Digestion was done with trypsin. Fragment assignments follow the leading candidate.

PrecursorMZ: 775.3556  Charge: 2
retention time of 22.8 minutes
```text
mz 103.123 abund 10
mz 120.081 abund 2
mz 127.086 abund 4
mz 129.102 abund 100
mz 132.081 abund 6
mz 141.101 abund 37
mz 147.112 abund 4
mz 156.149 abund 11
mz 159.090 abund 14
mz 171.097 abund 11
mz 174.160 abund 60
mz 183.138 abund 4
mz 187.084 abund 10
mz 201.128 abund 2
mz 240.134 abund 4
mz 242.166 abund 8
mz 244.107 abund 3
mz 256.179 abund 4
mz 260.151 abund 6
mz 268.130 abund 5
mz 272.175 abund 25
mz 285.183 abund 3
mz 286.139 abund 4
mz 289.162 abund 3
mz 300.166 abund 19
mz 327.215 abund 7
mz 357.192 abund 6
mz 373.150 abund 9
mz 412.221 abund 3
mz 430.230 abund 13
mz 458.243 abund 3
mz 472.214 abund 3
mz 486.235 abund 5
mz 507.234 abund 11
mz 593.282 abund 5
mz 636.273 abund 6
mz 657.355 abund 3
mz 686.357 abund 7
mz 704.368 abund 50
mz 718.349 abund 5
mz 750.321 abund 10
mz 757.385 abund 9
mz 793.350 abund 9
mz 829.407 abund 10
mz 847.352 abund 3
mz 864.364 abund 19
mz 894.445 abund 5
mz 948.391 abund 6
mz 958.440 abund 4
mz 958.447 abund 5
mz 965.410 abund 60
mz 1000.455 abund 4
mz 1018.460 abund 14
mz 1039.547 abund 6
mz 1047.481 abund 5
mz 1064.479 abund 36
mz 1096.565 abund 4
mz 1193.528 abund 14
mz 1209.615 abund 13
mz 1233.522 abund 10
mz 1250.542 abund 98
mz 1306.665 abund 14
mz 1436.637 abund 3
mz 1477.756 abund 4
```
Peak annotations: y2 = 289.162; y4 = 507.234; y5 = 636.273; y6 = 750.321; y7 = 864.364; y8 = 965.410; y9 = 1064.479; y10 = 1193.528; y11 = 1250.542; b3 = 357.192; b4 = 486.235; b6 = 686.357; y8-NH3 = 948.391; y11-NH3 = 1233.522; a2 = 272.175; a4 = 458.243; int. WG = 244.107; int. GEV-H2O = 268.130; int. GEV = 286.139; int. WGE = 373.150; imm. W = 159.090
What it could be:
1. LWGEVTNNESMNR, 99%
Modifications: none | Calculated monoisotopic mass: 1548.6991 Da | Error: -1.6 ppm | Bond coverage: 9 of 12 | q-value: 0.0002 | Stretches of unproven order: L1-W2, S10-M11, N12-R13